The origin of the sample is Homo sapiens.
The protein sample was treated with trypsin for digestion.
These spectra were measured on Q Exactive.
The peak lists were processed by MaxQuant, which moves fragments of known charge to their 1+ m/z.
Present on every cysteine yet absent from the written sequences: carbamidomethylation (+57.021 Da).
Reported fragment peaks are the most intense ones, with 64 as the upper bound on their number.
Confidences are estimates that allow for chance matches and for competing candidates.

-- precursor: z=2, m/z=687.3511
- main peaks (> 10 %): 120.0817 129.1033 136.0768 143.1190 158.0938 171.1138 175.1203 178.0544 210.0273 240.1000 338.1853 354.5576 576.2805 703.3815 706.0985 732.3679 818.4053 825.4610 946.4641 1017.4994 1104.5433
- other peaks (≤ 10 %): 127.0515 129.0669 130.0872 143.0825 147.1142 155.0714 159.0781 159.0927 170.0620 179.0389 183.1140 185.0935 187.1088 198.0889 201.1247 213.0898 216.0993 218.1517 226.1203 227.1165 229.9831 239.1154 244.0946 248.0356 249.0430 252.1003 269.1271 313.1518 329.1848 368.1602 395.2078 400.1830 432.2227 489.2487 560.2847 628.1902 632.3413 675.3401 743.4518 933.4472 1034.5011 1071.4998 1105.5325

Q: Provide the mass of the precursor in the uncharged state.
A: Take the m/z, subtract 1.00728, multiply what remains by 2, and you get 1372.688 Da.

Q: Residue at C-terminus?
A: Arginine, i.e. R.

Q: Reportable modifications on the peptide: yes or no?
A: Negative.

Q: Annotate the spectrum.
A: 143.12 = a2, 158.09 = y1-NH3, 171.11 = b2, 175.12 = y1, 329.18 = internal SLQ, 432.22 = y3, 632.34 = y5, 703.38 = y6, 818.41 = y7, 946.46 = y8, 1017.50 = y9, 1104.54 = y10

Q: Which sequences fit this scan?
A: GIVSAQDASLQER
Estimated confidence: 0.90

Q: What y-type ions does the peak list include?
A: y1, y3, y5, y6, y7, y8, y9 and y10.

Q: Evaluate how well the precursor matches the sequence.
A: From the calculated m/z, 687.3546, an error of -5.1 ppm follows.

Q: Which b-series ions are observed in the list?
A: b2.

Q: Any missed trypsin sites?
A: Missed cleavages: none.